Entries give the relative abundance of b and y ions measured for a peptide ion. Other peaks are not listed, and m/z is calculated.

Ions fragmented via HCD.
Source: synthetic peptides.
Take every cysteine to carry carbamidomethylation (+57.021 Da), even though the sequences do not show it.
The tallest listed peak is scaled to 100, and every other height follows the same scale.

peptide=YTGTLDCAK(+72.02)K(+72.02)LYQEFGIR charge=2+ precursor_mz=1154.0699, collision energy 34
175.119 65 [y1]
265.118 26 [b2]
288.203 12 [y2]
345.224 26 [y3]
492.293 34 [y4]
621.336 21 [y5]
749.394 42 [y6]
912.457 95 [y7]
1025.542 84 [y8]
1225.658 100 [y9]
1425.774 68 [y10]
1496.811 34 [y11]

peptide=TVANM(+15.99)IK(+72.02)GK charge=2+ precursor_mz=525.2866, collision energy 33
147.113 7 [y1]
201.123 66 [b2]
204.134 19 [y2]
404.250 38 [y3]
425.229 6 [y7(2+)]
517.334 22 [y4]
646.323 7 [b6]
664.370 20 [y5]
778.413 25 [y6]
849.450 100 [y7]

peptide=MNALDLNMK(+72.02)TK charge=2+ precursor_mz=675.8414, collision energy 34
147.113 32 [y1]
246.091 98 [b2]
248.160 12 [y2]
317.128 77 [b3]
430.212 3 [b4]
448.277 34 [y3]
545.239 6 [b5]
579.317 23 [y4]
658.323 5 [b6]
693.360 34 [y5]
806.444 38 [y6]
921.471 100 [y7]
1034.555 47 [y8]
1105.592 44 [y9]
1219.635 11 [y10]

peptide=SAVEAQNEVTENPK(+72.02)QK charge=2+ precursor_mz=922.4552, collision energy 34
147.113 23 [y1]
159.076 22 [b2]
258.145 59 [b3]
275.171 12 [y2]
387.187 8 [b4]
458.225 7 [b5]
475.287 14 [y3]
572.340 100 [y4]
686.383 36 [y5]
815.426 14 [y6]
829.369 5 [b8]
916.473 60 [y7]
1015.542 25 [y8]
1144.584 13 [y9]
1258.627 17 [y10]
1386.686 7 [y11]

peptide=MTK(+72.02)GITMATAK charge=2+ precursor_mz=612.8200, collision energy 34
147.113 20 [y1]
218.150 22 [y2]
233.095 15 [b2]
319.198 16 [y3]
390.235 15 [y4]
433.212 6 [b3]
490.233 5 [b4]
496.776 13 [y9(2+)]
521.275 12 [y5]
547.300 9 [y10(2+)]
603.317 2 [b5]
622.323 42 [y6]
704.365 2 [b6]
735.407 17 [y7]
792.428 100 [y8]
992.544 39 [y9]
1093.592 14 [y10]

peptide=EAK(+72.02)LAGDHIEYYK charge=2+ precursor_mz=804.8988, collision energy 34
147.113 27 [y1]
201.087 5 [b2]
310.176 23 [y2]
401.203 100 [b3]
473.239 14 [y3]
512.740 2 [y8(2+)]
514.287 3 [b4]
548.259 5 [y9(2+)]
602.282 31 [y4]
604.801 6 [y10(2+)]
704.859 9 [y11(2+)]
715.366 15 [y5]
740.378 2 [y12(2+)]
757.373 2 [b7]
852.425 24 [y6]
894.432 8 [b8]
967.452 6 [y7]
1007.516 4 [b9]
1024.473 42 [y8]
1095.510 72 [y9]
1136.558 11 [b10]
1208.595 51 [y10]
1299.622 6 [b11]
1408.711 6 [y11]
1462.685 2 [b12]

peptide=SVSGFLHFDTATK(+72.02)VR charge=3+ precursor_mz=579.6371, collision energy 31
175.119 14 [y1]
187.108 54 [b2]
274.140 7 [b3]
274.187 10 [y2]
288.179 1 [y4(2+)]
331.161 2 [b4]
474.303 8 [y3]
505.269 1 [y8(2+)]
573.799 37 [y9(2+)]
575.351 14 [y4]
591.314 3 [b6]
630.341 10 [y10(2+)]
632.304 1 [b12(2+)]
646.388 8 [y5]
703.875 7 [y11(2+)]
732.386 21 [y12(2+)]
747.436 11 [y6]
775.902 100 [y13(2+)]
825.436 3 [y14(2+)]
862.463 36 [y7]
1009.531 55 [y8]
1146.590 20 [y9]
1259.674 1 [y10]
1263.600 1 [b12]

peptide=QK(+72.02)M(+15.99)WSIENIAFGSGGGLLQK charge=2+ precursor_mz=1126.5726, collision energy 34
147.113 30 [y1]
275.171 65 [y2]
329.182 10 [b2]
388.255 71 [y3]
501.340 26 [y4]
558.361 100 [y5]
989.491 8 [b18(2+)]